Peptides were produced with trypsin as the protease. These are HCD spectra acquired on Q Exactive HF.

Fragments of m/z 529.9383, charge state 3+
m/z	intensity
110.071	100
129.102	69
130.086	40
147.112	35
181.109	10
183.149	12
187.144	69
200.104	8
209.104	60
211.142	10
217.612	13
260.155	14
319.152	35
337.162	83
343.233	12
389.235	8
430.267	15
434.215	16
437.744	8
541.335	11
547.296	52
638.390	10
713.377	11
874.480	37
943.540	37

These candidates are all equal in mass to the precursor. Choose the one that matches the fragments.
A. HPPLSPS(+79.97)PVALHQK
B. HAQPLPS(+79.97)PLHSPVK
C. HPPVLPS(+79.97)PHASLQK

HAQPLPS(+79.97)PLHSPVK, listed as B. The b and y ion matches total 1 for A, 9 for B and 1 for C.

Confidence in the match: 98%
What each peak is: Imm-H (110.071) | y1-H2O (129.102) | y1-NH3 (130.086) | y1 (147.112) | a2 (181.109) | internal PL-CO (183.149) | internal AQ (200.104) | b2 (209.104) | internal PL (211.142) | b4²⁺ (217.612) | b3-H2O (319.152) | b3 (337.162) | y3 (343.233) | y7²⁺ (389.235) | y4 (430.267) | b4 (434.215) | b5 (547.296) | b7-H3PO4 (713.377) | y9-H3PO4 (943.540)